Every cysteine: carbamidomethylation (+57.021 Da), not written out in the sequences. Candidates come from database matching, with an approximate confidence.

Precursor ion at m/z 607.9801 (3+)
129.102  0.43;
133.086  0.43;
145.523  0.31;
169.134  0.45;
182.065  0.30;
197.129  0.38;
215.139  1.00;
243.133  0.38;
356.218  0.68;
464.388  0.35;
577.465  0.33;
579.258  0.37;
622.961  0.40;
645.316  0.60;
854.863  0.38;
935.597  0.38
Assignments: 579.26 y5, 243.13 b2, 356.22 b3, 215.14 a2
Sequences that fit:
  EILIPVFK[Acetyl]NM[Oxidation]ADAM[Oxidation]R 60%

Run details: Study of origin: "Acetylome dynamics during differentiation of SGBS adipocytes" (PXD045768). The specimen is from Homo sapiens. Enzyme used for proteolysis: trypsin. Acquisition was done on Q Exactive HF.